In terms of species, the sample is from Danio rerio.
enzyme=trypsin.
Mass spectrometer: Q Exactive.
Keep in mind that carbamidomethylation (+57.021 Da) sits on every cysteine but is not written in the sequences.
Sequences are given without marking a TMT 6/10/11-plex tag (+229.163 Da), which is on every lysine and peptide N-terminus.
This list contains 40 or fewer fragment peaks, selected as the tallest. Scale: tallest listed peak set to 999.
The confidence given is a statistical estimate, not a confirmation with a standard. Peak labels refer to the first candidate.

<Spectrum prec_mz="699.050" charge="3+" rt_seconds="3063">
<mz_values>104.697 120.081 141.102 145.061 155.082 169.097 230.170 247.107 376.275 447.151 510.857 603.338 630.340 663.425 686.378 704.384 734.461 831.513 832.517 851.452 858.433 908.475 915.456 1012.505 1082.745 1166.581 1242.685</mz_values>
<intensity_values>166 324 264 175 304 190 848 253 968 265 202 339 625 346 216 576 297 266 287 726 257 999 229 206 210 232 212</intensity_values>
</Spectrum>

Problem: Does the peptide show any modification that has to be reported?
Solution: No, nothing to report.

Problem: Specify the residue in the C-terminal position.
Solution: K, that is, lysine.

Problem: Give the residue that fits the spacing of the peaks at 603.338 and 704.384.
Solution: The gap equals 101.046 and corresponds to threonine (T), which has a residue mass of 101.048.

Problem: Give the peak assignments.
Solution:
376.275,y1
663.425,y4
734.461,y5
831.513,y6
603.338,b3
704.384,b4
851.452,b5
908.475,b6
686.378,b4-H2O
141.102,int. AP-CO
155.082,int. GP
169.097,int. AP
120.081,immonium F
230.170,cleaved tag

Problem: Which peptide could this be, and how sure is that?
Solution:
  LMETFGPSTAPASTVK	0.99

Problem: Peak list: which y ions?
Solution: y1, y4, y5 and y6.